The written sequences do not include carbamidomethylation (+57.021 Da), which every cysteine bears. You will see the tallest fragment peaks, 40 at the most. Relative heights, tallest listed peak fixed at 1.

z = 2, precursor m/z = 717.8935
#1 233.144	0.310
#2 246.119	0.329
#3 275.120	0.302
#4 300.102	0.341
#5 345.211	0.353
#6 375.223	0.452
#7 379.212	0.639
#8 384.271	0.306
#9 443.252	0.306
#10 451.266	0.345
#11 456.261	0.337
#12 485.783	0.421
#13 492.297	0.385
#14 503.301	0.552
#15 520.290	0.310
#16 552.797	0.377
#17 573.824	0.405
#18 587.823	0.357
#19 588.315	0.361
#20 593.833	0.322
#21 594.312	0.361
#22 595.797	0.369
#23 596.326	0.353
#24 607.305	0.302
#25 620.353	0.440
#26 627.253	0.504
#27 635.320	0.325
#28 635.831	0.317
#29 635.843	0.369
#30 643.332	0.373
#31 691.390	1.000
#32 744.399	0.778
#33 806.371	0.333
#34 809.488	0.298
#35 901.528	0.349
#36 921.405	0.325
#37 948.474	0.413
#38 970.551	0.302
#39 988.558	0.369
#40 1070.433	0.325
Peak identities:
744.40	y6
379.21	b3 +LQH
492.30	b4 +I
620.35	b5 +Q
691.39	b6 +A
901.53	b8 +PL
451.27	b8++
988.56	b9 +S
587.82	b10++ +W
588.32	y10-H2O++
970.55	b9-H2O
485.78	b9-H2O++
643.33	b11-H2O++
Possible peptides:
1) LQHIQAPLSWEL, 99%
PTMs: none; Molecular formula: C67H103N17O18; Mass error: +4.0 ppm; Matched intensity: 39%; Cleavages seen: 7 of 11; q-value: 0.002; Source protein: Thiol S-methyltransferase TMT1A (TMT1A, Q9H8H3); Neutral mass: 1433.772 Da; Termini: one end was not made by the enzyme; Order not shown by the fragments: L1-H3, P7-L8, E11-L12

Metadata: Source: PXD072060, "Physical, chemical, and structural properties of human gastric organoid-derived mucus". Organisms in this study: Homo sapiens and Sus scrofa domesticus. The digestion used trypsin. Measured on Bruker Daltonics timsTOF series.